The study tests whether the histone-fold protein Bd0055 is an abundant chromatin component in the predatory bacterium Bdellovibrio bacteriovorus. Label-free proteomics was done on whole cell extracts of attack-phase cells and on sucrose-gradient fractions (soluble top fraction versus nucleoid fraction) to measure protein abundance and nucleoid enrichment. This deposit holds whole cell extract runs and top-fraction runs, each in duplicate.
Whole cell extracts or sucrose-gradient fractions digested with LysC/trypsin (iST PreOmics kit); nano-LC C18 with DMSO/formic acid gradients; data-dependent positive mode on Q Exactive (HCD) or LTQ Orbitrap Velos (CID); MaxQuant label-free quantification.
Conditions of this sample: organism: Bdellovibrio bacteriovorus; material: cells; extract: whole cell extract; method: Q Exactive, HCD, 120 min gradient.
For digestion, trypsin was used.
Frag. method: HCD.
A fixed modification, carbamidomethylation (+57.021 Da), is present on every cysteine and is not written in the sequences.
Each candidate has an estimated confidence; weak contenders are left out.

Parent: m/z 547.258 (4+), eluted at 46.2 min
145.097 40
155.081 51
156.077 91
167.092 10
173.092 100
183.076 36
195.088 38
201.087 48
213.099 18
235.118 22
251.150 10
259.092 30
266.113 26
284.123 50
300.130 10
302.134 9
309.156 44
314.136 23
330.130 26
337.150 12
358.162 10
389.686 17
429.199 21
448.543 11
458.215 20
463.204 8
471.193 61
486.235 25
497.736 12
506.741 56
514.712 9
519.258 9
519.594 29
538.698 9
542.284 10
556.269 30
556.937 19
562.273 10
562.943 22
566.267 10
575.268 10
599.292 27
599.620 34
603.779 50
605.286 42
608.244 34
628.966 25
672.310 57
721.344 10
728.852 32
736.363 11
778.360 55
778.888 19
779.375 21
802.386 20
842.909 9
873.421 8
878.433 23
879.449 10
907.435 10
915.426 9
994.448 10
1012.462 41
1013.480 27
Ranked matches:
* EATAEEVLHGHPHGLHGNSGH - 99%
PTMs: none
Explained intensity: 66%
Cleavages seen: 16 of 20
Protein: Peptidyl-prolyl cis-trans isomerase (B9G79_16630, A0A1Z3NCB3)
Residues: 137-157
Taxon: Bdellovibrio bacteriovorus
Observed mass: 2185.003 Da
Stretches of unproven order: E1-A2, E6-V7, L15-H16, G17-N18
Labelled peaks:
  156.077 y1
  173.092 a2
  183.076 b2-18
  195.088 y2-18
  201.087 b2
  213.099 y2
  235.118 HP internal
  251.150 LH internal
  259.092 EE internal
  284.123 b3-18
  300.130 y3
  302.134 b3
  330.130 AEE internal
  358.162 EEV internal
  389.686 y8^2+
  429.199 AEEV internal
  448.543 y13^3+
  458.215 y9^2+
  471.193 y5
  486.235 y14^3+
  497.736 y10-18^2+
  506.741 y10^2+
  542.284 PHGLH internal
  562.273 y16^3+
  566.267 y11-18^2+
  575.268 y11^2+
  603.779 y12^2+
  605.286 y17^3+
  628.966 y18^3+
  672.310 y13^2+
  721.344 y7
  728.852 y14^2+
  778.360 y8
  842.909 y16^2+
  907.435 y17^2+
  915.426 y9
  994.448 y10-18
  1012.462 y10